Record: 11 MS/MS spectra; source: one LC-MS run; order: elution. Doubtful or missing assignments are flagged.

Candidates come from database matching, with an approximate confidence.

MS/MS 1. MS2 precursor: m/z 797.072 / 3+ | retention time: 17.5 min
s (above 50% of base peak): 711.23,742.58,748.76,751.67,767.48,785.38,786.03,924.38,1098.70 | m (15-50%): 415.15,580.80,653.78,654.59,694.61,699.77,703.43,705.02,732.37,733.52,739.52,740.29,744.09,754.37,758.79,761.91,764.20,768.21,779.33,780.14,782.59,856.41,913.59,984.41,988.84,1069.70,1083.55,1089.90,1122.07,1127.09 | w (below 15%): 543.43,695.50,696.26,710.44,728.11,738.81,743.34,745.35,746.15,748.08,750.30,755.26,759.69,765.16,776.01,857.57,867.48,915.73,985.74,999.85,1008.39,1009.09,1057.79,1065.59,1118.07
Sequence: HGGYKPTDKHK[+57.0215]TDLNHENLK
Probability: 35%
Also possible: HGGYKPTDKH[+57.0215]KTDLNHENLK (prob. 35%)
Observed mass: 2388.194 Da
Explained peaks under the best match: y6 (754.37), y7 (867.48), y9 (1083.55), y11²⁺ (703.43), y12²⁺ (767.48), y15²⁺ (924.38), y17²⁺ (1069.70), y19³⁺ (751.67), b4 (415.15), b5 (543.43), b8 (856.41), b9 (984.41), b11²⁺ (653.78), b13²⁺ (761.91), b19²⁺ (1122.07), b19³⁺ (748.76), b18²⁺ or y9-H2O (1065.59), y6 13C (755.26), b8 13C (857.57)

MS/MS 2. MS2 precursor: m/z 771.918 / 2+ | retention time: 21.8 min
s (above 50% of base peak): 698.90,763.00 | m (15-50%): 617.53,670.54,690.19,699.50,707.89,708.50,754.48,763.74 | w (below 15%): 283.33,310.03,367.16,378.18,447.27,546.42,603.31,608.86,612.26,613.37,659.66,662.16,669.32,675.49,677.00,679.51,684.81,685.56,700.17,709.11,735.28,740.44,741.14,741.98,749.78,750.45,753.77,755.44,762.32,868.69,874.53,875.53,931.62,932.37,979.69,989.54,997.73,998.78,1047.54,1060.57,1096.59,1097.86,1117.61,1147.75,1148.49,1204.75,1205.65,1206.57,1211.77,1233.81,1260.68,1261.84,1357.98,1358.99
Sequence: no peptide assigned
Observed mass: 1541.821 Da

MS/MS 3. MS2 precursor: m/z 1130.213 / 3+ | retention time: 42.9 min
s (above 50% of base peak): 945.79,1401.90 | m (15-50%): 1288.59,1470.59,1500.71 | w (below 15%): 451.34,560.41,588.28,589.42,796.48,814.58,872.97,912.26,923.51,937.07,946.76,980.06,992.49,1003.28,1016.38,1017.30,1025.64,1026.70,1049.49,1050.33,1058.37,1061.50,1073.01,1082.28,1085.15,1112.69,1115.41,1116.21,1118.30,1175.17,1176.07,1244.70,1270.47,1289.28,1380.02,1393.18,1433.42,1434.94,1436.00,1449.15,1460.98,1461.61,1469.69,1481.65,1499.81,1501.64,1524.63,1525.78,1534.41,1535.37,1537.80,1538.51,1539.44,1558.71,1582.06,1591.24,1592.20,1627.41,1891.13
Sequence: HALEHPEPESEQN[+0.9840]GLERPGSGRETPQPIPAQ
Probability: 80%
Observed mass: 3387.617 Da
Explained peaks: y14 (1434.94), y18²⁺ (945.79), y19²⁺ (1003.28), y22²⁺ (1175.17), y24²⁺ (1288.59), y27²⁺ (1469.69), y28²⁺ (1534.41), b4 (451.34), b5 (588.28), b7 (814.58), b13 (1499.81), b28²⁺ (1537.80), b28³⁺ (1025.64), y27-NH3²⁺ (1461.61), y14 13C (1436.00), b13 13C (1500.71)

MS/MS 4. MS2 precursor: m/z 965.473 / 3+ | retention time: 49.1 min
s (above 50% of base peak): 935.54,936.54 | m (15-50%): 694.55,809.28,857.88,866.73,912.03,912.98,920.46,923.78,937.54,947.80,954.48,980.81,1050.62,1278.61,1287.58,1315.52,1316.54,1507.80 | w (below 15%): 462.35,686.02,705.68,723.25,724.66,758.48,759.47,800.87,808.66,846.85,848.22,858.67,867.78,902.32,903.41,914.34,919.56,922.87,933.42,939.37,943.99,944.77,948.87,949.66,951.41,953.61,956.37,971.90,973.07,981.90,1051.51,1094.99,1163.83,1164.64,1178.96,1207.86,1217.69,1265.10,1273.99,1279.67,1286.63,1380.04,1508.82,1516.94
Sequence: H[+57.0215]KTDLNHENLKGGDDLDPNYVLSSR
Probability: 15%
Also possible: [+57.0215]-HKTDLNHENLKGGDDLDPNYVLSSR (prob. 15%); HK[+57.0215]TDLNHENLKGGDDLDPNYVLSSR (prob. 15%); HKTDLNHENLK[+57.0215]GGDDLDPNYVLSSR (prob. 10%)
Observed mass: 2893.397 Da
Explained peaks under the best match: y4 (462.35), y8 (935.54), y9 (1050.62), y10 (1163.83), y11 (1278.61), y14 (1507.80), y21²⁺ (1178.96), y23²⁺ (1286.63), b7 (903.41), b11²⁺ (694.55), b14²⁺ (809.28), b15²⁺ (866.73), b17²⁺ (980.81), b22²⁺ (1273.99), y8 13C (936.54), y9 13C (1051.51), y11 13C (1279.67), y14 13C (1508.82)

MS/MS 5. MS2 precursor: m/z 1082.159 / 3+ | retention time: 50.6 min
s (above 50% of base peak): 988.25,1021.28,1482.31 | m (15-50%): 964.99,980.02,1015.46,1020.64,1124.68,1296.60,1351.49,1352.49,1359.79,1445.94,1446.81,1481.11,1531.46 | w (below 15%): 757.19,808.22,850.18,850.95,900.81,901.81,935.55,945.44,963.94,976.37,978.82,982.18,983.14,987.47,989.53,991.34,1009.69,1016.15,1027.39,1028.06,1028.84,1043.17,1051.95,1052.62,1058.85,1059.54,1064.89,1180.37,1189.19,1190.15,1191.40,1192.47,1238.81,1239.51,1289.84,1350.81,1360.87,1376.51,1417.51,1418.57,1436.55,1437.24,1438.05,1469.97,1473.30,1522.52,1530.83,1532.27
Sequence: AIVAGDQNVEYKGTVWHK[+57.0215]DC[+57.0215]FTC[+57.0215]SNC[+57.0215]K
Probability: 50%
Also possible: AIVAGDQNVEYKGTVWH[+57.0215]KDC[+57.0215]FTC[+57.0215]SNC[+57.0215]K (prob. 15%)
Observed mass: 3243.455 Da
Explained peaks under the best match: y9 (1191.40), y10 (1376.51), y15²⁺ (978.82), y16²⁺ (1043.17), y17²⁺ (1124.68), y18²⁺ (1189.19), y21²⁺ (1359.79), y22²⁺ (1417.51), y23²⁺ (1445.94), y24²⁺ (1481.11), y24³⁺ (988.25), y25²⁺ (1530.83), y25³⁺ (1021.28), b21²⁺ or y19²⁺ (1238.81)

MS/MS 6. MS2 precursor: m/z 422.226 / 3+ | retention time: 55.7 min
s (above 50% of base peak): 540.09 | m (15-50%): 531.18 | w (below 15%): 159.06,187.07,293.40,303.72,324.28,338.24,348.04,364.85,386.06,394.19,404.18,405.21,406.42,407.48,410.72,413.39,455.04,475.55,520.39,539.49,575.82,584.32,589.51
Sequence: SVEM[+57.0215]LKEMIK
Probability: 40%
Also possible: SVEMLK[+57.0215]EMIK (prob. 20%); SVE[+57.0215]MLKEMIK (prob. 5%)
Observed mass: 1263.656 Da
Explained peaks under the best match: y4 (520.39), y7²⁺ (475.55), y8²⁺ (540.09), b2 (187.07), a2 (159.06), y8-H2O²⁺ or y8-NH3²⁺ (531.18)

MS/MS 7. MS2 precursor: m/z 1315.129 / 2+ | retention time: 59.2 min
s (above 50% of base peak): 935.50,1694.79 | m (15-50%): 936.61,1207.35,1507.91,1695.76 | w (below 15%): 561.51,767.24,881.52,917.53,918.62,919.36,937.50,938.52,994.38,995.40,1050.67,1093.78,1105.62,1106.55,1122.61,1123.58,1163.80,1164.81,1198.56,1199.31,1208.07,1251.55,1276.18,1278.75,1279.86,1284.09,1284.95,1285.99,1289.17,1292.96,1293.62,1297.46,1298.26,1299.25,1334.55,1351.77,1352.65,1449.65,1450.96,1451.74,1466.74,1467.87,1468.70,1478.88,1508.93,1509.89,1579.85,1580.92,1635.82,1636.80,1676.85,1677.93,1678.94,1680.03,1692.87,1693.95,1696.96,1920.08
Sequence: no reliable match
Observed mass: 2628.243 Da

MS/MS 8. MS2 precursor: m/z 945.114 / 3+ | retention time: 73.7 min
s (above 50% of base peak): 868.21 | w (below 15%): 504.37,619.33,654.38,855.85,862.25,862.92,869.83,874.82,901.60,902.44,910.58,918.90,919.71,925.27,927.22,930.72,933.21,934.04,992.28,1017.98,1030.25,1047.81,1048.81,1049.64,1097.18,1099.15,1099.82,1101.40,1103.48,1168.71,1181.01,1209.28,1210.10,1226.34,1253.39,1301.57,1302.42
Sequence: MTPSGYTLDQC[+57.0215]IQTGVDNPGH[+57.0215]PFIK
Probability: 15%
Also possible: MTPSGYTLDQC[+57.0215]IQTGVD[+57.0215]NPGHPFIK (prob. 10%); MTPSGYTLD[+57.0215]QC[+57.0215]IQTGVDNPGHPFIK (prob. 5%)
Observed mass: 2832.320 Da
Explained peaks under the best match: y17²⁺ (992.28), y20²⁺ (1181.01), y23²⁺ (1301.57), b16-H2O²⁺ or y23³⁺ (868.21)

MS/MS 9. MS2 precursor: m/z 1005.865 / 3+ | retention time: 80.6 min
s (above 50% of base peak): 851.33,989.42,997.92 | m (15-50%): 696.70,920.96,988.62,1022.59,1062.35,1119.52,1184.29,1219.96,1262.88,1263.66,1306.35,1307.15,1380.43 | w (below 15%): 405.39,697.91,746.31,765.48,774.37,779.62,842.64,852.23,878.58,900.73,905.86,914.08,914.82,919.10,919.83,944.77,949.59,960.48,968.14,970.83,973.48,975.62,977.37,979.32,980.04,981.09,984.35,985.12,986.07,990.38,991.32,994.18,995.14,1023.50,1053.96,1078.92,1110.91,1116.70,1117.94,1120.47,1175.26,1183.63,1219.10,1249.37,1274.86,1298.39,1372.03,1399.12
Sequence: [+57.0215]-SLFSSAENEPPVPLVGNWRPPQPVKGR
Probability: 70%
Observed mass: 3014.573 Da
Explained peaks: y8 (878.58), y12²⁺ (696.70), y15²⁺ (851.33), y16²⁺ (900.73), y18²⁺ (997.92), y19²⁺ (1062.35), y21²⁺ (1183.63), y22²⁺ (1219.10), y23²⁺ (1262.88), y24²⁺ (1306.35), b3 (405.39), b9 (1022.59), b10 or y20²⁺ (1119.52), b9 13C (1023.50)

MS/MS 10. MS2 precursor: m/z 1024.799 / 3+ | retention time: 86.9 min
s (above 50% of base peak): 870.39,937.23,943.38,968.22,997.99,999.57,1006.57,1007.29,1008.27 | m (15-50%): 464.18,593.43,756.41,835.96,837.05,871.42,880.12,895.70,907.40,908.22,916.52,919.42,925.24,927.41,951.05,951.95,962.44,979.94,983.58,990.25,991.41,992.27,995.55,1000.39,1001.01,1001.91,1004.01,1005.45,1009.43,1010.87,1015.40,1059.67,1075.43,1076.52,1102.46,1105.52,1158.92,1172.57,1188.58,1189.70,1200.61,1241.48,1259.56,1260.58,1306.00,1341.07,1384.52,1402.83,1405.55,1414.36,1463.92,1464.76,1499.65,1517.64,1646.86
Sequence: M[+15.9949]KEEEVEALLAGQEDSN[-17.0265]GC[+57.0215]INYEAFVK
Probability: 55%
Also possible: M[+15.9949]KEEEVEALLAGQ[-17.0265]EDSNGC[+57.0215]INYEAFVK (prob. 15%)
Observed mass: 3071.375 Da
Explained peaks under the best match: y4 (464.18), y5 (593.43), y6 (756.41), y7 (870.39), y8 (983.58), y10 (1200.61), y12 (1384.52), y13 (1499.65), y16²⁺ (907.40), y17²⁺ (943.38), y18²⁺ (999.57), b8 (962.44), b9 (1075.43), b10 (1188.58), b11 (1259.56), b17²⁺ (937.23), b20²⁺ (1102.46), b21²⁺ (1158.92), b24²⁺ (1341.07), b25²⁺ (1414.36), b26²⁺ (1463.92), b15-H2O²⁺ (835.96), b25-NH3²⁺ or b25-H2O²⁺ (1405.55), y7 13C (871.42), b9 13C (1076.52), b10 13C (1189.70), b11 13C (1260.58)

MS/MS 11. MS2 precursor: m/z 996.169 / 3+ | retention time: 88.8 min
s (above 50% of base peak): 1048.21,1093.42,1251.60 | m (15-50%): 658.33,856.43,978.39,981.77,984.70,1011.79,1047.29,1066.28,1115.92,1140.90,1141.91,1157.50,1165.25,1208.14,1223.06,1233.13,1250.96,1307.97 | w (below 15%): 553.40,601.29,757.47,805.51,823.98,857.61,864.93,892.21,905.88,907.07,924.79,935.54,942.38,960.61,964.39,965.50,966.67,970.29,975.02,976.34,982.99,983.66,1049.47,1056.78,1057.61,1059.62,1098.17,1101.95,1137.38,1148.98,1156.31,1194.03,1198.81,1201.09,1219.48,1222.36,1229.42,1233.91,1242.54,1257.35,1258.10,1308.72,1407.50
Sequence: VSDAISTQYPVVDH[+57.0215]EFDAVVVGAGGAGLR
Probability: 10%
Also possible: VSDAISTQYPVVDHEFD[+57.0215]AVVVGAGGAGLR (prob. 10%); VSDAISTQYPVVD[+57.0215]HEFDAVVVGAGGAGLR (prob. 10%); VSDAISTQYPVVDHE[+57.0215]FDAVVVGAGGAGLR (prob. 10%)
Observed mass: 2985.485 Da
Explained peaks under the best match: y7 (601.29), y8 (658.33), y9 (757.47), y10 (856.43), y20²⁺ (1011.79), y21²⁺ (1093.42), y22²⁺ (1157.50), y24²⁺ (1251.60), y25²⁺ (1307.97), b9 (965.50), b19²⁺ (1066.28), b20²⁺ (1115.92), b21²⁺ (1165.25), b23²⁺ (1229.42), y10 13C (857.61)

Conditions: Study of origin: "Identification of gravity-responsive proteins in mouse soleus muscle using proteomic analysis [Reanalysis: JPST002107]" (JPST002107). Sample species: Mus musculus. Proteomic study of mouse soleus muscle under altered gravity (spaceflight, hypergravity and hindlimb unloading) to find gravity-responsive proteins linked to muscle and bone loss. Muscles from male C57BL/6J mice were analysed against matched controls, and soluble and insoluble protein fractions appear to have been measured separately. Soleus muscle proteins, apparently split into soluble and insoluble fractions, tryptic digestion, LC-MS/MS data-dependent acquisition on LTQ Orbitrap Elite; Mascot search against UniProt, 1% FDR; label-free quantification in Progenesis. Proteolysis was carried out with trypsin. MS/MS acquired on LTQ Orbitrap Elite. Low-resolution MS/MS; allow 0.5 m/z on fragment masses.